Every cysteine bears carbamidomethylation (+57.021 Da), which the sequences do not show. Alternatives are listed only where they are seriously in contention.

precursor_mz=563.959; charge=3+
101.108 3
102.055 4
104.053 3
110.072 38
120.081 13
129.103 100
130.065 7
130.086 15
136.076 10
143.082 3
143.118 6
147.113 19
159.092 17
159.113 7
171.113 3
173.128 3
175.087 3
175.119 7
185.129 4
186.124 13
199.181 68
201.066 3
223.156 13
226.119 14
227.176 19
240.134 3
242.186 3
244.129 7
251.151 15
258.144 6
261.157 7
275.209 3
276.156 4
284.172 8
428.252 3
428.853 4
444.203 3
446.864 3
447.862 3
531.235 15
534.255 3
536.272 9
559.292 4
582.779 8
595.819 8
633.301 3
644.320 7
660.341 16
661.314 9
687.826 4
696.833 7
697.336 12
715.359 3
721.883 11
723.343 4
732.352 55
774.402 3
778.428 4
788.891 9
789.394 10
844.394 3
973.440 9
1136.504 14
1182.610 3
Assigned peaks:
  101.108 immonium K
  102.055 immonium E
  110.072 immonium H
  129.103 y1-H2O+
  130.086 y1-NH3+
  136.076 immonium Y
  143.082 int AA
  147.113 y1+
  185.129 int LA
  186.124 int GK
  199.181 a2+
  227.176 b2+
  284.172 y2+
  444.203 y3+
  531.235 y4+
  644.320 y5+
  661.314 y11++
  687.826 y12-H2O++
  696.833 y12++
  697.336 y12++ 13C
  715.359 y6+
  723.343 y13-H2O++
  732.352 y13++
  788.891 y14++
  789.394 y14++ 13C
  844.394 y7+
  973.440 y8+
  1136.504 y9+
Suggested sequence: LLAAGKYEEAISCHK, very strong, 99%
Mods: only the fixed ones; Chemical formula: C74H120N20O23S; Source protein: Nuclear receptor-binding factor 2 (NRBF2, Q96F24); Protein positions: 21-35; Taxon: Homo sapiens; Precursor neutral mass: 1688.855 Da; Stretches of unproven order: G5-K6

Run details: Source organism: Homo sapiens. The study develops serial RNA interactome capture (serIC), repeated oligo-dT purification of UV-crosslinked poly(A) RNA-protein complexes, and applies it to nuclei of proliferating K562 cells to define the nuclear RNA-binding proteome. UV-crosslinked samples are compared with non-crosslinked controls across several replicate experiments. Whole proteomes of nuclear and cytoplasmic fractions are also measured for protein abundance. Proteolytic enzyme: trypsin. Fragmented using HCD.